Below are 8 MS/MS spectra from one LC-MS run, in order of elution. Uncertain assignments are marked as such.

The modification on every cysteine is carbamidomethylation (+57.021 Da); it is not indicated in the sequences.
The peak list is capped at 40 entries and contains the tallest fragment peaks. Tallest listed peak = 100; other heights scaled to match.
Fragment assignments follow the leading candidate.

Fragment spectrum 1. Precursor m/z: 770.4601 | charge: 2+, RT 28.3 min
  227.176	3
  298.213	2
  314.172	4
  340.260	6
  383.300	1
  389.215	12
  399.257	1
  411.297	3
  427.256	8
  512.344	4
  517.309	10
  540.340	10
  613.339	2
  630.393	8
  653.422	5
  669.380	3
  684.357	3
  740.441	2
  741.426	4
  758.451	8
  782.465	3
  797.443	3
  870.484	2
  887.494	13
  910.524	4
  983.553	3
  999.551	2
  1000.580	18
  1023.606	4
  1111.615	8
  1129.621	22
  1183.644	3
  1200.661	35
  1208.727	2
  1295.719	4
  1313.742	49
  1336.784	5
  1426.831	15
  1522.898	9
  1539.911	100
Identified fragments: 227.18 [b2], 298.21 [LLA internal], 314.17 [LAE internal], 340.26 [b3], 383.30 [a4], 389.22 [y4], 411.30 [b4], 427.26 [LLAE internal], 512.34 [a5], 517.31 [y5], 540.34 [b5], 630.39 [y6], 653.42 [b6], 741.43 [y7-NH3], 758.45 [y7], 782.47 [b7], 887.49 [y8], 910.52 [b8], 983.55 [y9-NH3], 1000.58 [y9], 1023.61 [b9], 1111.62 [y10-H2O], 1129.62 [y10], 1200.66 [y11], 1208.73 [b11], 1313.74 [y12], 1336.78 [b12], 1426.83 [y13], 1539.91 [p]
Leading candidate: ILLAELEQLKGQGK
Estimated confidence: confident
Other contenders: none

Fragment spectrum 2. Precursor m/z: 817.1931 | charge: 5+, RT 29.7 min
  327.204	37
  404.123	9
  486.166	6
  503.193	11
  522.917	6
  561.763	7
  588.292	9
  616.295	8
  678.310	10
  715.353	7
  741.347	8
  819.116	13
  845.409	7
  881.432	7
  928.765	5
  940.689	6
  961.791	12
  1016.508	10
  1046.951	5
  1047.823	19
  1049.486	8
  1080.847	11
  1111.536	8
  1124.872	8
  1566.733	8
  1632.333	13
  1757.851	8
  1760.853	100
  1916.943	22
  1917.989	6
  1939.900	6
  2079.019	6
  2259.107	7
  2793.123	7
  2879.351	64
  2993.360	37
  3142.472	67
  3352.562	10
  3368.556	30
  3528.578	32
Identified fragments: 327.20 [b3], 404.12 [NCE internal], 503.19 [NCEV internal], 522.92 [y13^3], 561.76 [y9^2], 715.35 [y12^2], 741.35 [y6], 1566.73 [y13], 1760.85 [y15], 1916.94 [y17], 2993.36 [y26], 3368.56 [y29], 3528.58 [y30]
Leading candidate: NLVINCEVFDPQEHENINGVPPHLGHPFHWGGHER
Estimated confidence: probable
Other contenders: none

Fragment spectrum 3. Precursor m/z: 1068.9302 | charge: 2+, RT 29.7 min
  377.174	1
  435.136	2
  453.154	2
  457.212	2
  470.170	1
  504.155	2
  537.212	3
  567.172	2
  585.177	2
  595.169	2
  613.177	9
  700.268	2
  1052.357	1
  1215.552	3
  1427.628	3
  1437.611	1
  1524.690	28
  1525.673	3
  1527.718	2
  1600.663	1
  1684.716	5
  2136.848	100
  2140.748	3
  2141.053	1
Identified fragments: 377.17 [y3], 435.14 [b3-H2O], 457.21 [PPDF internal], 470.17 [CPPD internal], 537.21 [y4], 595.17 [b4-H2O], 613.18 [b4], 700.27 [y5], 1215.55 [y10], 1427.63 [y12], 1524.69 [y13], 1600.66 [b13], 1684.72 [y14], 2136.85 [p]
Leading candidate: ECYCPPDFPSALYCDSR
Estimated confidence: probable
Other contenders: none

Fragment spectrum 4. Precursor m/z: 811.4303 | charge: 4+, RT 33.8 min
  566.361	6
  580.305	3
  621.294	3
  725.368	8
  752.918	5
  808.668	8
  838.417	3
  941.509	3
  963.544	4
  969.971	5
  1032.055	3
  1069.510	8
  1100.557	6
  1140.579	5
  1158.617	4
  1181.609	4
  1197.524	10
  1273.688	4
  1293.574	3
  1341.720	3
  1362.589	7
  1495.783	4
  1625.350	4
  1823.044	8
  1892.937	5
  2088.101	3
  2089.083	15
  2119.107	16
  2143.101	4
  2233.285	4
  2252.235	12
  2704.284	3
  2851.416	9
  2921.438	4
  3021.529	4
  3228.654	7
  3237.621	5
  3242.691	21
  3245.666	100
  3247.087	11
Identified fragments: 580.31 [y15^3], 725.37 [y6], 752.92 [b13^2], 963.54 [b9], 1140.58 [y19^2], 1181.61 [y10], 1341.72 [b12], 2143.10 [y18], 3242.69 [p]
Leading candidate: MPPRVPTAIHQLYLDSNKIETIPNGYFK
Estimated confidence: possible
Other contenders: none

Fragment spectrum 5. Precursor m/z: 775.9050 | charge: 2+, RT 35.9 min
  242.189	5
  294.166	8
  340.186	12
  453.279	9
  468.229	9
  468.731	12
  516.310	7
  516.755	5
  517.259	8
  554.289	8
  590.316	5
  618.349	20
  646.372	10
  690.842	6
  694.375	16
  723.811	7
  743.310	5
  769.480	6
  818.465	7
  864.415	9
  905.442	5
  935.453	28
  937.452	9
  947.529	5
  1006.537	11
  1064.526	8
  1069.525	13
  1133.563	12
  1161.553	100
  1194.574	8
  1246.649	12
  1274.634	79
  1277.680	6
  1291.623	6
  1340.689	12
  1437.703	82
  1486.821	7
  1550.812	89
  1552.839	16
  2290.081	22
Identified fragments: 646.37 [y6], 905.44 [b8], 1069.53 [y9], 1291.62 [b12], 1340.69 [y12], 1437.70 [y13], 1550.81 [p]
Leading candidate: LPASLM(+15.99)FEISDALK
Estimated confidence: probable
Other contenders: none

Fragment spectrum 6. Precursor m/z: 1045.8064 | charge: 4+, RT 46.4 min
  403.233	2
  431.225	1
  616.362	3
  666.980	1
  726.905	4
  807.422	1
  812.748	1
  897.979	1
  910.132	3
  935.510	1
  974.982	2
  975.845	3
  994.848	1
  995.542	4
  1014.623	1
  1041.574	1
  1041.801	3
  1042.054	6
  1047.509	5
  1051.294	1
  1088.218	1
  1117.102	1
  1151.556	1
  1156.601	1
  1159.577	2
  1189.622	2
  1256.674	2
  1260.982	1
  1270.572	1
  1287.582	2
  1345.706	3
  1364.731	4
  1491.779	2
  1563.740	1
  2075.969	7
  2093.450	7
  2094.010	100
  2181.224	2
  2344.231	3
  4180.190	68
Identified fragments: 616.36 [y5], 726.91 [y13^2], 910.13 [b25^3], 935.51 [y25^3], 1256.67 [y11], 2344.23 [b21], 4180.19 [p]
Leading candidate: SKESDIMTTNGVIHVVDKLLYPADTPVGNDQLLEILNK
Estimated confidence: possible
Other contenders: none

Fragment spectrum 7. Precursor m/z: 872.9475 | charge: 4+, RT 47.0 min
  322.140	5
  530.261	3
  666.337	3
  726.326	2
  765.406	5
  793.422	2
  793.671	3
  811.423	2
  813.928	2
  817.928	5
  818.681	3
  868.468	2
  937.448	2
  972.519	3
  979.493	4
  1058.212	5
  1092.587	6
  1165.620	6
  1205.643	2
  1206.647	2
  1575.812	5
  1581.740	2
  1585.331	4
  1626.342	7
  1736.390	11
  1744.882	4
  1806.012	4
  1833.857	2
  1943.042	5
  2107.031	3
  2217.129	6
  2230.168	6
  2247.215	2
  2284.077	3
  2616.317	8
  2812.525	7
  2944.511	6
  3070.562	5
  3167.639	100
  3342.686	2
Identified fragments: 322.14 [b3], 666.34 [y6], 726.33 [PEELQE internal], 765.41 [y7], 817.93 [y30^4], 979.49 [y9], 1092.59 [y10], 1205.64 [y11], 1206.65 [y11 isotope], 1575.81 [y29-NH3^2], 1626.34 [y30-NH3^2], 1744.88 [p^2], 1806.01 [y17], 1943.04 [y18], 2230.17 [y21], 2284.08 [b21], 2812.53 [y26], 3070.56 [y28], 3167.64 [y29], 3342.69 [b31]
Leading candidate: YGTPEELQELVDTAHSMGIIVLLDVVHSHASK
Estimated confidence: probable
Other contenders: none

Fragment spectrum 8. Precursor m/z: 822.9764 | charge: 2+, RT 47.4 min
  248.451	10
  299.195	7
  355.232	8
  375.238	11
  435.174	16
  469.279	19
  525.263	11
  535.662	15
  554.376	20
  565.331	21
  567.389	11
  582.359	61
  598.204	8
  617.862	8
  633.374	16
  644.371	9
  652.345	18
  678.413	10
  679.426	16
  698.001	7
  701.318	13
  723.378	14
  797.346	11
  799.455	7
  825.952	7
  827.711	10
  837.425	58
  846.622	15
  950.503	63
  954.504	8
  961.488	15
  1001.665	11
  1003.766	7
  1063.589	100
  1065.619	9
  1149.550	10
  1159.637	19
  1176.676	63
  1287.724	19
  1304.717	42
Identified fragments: 355.23 [IIQ internal], 375.24 [y3], 469.28 [b4], 565.33 [b5-NH3], 582.36 [b5], 652.35 [y5], 678.41 [b6-NH3], 723.38 [y6], 837.43 [y7], 950.50 [y8], 1063.59 [y9], 1159.64 [y10-NH3], 1176.68 [y10], 1287.72 [y11-NH3], 1304.72 [y11]
Leading candidate: NIIQLIINAYNSIR
Estimated confidence: confident
Other contenders: none

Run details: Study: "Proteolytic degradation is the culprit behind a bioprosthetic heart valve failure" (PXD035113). The sample derives from Homo sapiens. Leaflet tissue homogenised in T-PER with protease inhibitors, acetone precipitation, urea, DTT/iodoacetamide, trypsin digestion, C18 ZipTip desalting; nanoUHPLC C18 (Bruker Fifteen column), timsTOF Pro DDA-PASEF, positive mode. The protease used was trypsin.